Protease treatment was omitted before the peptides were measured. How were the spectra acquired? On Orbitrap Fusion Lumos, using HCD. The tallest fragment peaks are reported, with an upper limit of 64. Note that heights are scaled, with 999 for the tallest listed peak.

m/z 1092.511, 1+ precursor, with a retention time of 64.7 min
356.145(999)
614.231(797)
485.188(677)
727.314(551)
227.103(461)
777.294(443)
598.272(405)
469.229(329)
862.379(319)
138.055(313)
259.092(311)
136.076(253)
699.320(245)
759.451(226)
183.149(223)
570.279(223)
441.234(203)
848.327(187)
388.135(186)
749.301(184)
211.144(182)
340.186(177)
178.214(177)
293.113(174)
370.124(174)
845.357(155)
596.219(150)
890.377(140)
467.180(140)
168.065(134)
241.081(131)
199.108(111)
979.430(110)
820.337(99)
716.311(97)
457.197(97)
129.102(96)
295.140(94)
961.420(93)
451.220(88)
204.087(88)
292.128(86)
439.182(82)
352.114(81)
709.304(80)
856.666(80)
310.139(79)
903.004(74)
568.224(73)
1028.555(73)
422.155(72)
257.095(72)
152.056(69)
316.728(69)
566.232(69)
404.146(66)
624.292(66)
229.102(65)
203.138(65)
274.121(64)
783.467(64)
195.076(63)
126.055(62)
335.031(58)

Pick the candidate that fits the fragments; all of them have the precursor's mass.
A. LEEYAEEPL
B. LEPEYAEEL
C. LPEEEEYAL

C, which is LPEEEEYAL.

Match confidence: secure, 99%
Interpreted peaks:
Y immonium 136.076
a2+ 183.149
y2+ 203.138
b2+ 211.144
b3+ 340.186
internal PEE 356.145
internal EEE-H2O 370.124
internal EEE 388.135
internal EEY-H2O 404.146
internal EEY 422.155
a4+ 441.234
b4-H2O+ 451.220
b4+ 469.229
internal PEEE 485.188
a5+ 570.279
b5+ 598.272
internal PEEEE 614.231
y5+ 624.292
a6+ 699.320
b6-H2O+ 709.304
b6+ 727.314
internal PEEEEY 777.294
a7+ 862.379
b7+ 890.377
b8+ 961.420
y8+ 979.430